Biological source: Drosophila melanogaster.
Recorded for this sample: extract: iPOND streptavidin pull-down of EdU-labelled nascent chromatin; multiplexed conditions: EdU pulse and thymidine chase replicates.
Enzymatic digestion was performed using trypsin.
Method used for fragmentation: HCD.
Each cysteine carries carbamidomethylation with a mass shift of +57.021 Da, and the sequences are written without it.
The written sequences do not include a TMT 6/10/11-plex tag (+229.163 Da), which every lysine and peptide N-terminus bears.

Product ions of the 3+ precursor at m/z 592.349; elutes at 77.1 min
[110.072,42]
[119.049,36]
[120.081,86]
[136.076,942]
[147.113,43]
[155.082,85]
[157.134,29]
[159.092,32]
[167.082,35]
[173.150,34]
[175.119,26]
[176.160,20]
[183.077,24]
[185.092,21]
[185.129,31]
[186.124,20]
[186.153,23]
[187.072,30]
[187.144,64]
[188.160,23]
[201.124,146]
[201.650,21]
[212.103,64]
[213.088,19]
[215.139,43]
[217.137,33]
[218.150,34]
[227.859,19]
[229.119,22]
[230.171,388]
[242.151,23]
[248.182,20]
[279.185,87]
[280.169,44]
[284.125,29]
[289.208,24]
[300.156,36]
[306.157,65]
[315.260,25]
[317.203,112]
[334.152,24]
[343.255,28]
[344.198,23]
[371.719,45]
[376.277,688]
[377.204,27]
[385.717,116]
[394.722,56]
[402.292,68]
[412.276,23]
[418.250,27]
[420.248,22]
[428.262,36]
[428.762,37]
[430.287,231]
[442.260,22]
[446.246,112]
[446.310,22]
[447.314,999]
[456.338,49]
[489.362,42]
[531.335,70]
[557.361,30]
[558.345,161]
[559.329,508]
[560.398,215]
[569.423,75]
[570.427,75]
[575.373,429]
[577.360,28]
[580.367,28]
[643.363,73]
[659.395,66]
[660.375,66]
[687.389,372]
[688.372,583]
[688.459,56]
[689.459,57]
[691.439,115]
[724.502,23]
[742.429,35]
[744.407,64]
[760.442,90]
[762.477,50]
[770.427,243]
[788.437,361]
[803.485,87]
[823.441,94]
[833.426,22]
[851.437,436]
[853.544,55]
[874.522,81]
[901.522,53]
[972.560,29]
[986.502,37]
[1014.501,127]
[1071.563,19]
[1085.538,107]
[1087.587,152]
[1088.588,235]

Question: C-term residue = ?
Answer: It is lysine (K).

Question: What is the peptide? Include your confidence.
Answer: SIEQTLADIQAK - 99%

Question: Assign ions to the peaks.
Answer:
- 376.277: y1
- 447.314: y2
- 575.373: y3
- 688.459: y4
- 803.485: y5
- 874.522: y6
- 317.203: b1
- 430.287: b2
- 559.329: b3
- 687.389: b4
- 788.437: b5
- 901.522: b6
- 972.560: b7
- 1087.587: b8
- 557.361: y3-H2O
- 558.345: y3-NH3
- 428.762: y6-H2O++
- 412.276: b2-H2O
- 770.427: b5-H2O
- 289.208: a1
- 402.292: a2
- 531.335: a3
- 659.395: a4
- 760.442: a5
- 157.134: int. LA-CO
- 185.129: int. LA
- 187.072: int. AD
- 187.144: int. TL-CO
- 201.124: int. DI-CO
- 215.139: int. TL
- 229.119: int. DI
- 242.151: int. IQ
- 300.156: int. LAD
- 230.171: intact tag